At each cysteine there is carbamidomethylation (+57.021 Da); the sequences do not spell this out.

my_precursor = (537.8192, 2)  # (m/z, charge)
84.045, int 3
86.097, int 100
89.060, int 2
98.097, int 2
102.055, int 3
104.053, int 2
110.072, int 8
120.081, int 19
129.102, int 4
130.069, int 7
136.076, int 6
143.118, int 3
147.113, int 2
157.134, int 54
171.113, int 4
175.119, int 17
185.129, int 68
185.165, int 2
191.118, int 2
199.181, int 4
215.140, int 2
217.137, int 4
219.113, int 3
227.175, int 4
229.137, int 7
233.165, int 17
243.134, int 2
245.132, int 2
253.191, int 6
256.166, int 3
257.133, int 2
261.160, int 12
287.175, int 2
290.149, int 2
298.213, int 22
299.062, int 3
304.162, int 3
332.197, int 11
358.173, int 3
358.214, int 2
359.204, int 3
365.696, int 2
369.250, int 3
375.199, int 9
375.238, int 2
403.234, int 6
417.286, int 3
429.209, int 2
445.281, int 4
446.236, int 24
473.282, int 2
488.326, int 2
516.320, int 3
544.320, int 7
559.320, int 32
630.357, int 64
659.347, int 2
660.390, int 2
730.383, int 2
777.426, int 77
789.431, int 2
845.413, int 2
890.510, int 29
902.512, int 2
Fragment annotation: 84.045 (Imm-E-H2O), 86.097 (Imm-L/I), 102.055 (Imm-E), 120.081 (Imm-F), 157.134 (a2), 175.119 (y1), 185.129 (b2), 191.118 (internal-FA-CO), 199.181 (internal-LL-CO), 219.113 (internal-FA), 227.175 (internal-LL), 233.165 (internal-LF-CO), 256.166 (internal-ALA), 261.160 (internal-LF), 298.213 (b3), 304.162 (y2), 332.197 (internal-LFA), 358.173 (y3-NH3), 375.199 (y3), 403.234 (internal-FALA), 417.286 (a4), 429.209 (y4-NH3), 445.281 (b4), 446.236 (y4), 488.326 (a5), 516.320 (b5), 559.320 (y5), 630.357 (y6), 777.426 (y7), 890.510 (y8)
Proposed sequence: ALLFALAAER (99%)
Error: +0.5 ppm
Explained intensity: 85%
Bonds covered: 8 of 9
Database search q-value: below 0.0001
Protein: Uncharacterized protein (H16_B1154, Q0K229)
Residues: 16-25
Taxon: Cupriavidus necator
Residues the ladder does not order: A1-L2

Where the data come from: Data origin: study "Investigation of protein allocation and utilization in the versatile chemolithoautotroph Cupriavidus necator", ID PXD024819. Sample source (organism): Cupriavidus necator H16. Sample details: strain: H16 (DSM 428); genome: GCA_000009285.2; material: whole cells; setting: chemostat steady state; medium: minimal medium, ammonium limitation (fructose carbon source); dilution rate: 0.25 per hour. enzyme=trypsin. Tandem mass spectra were obtained on Q Exactive HF by means of HCD fragmentation.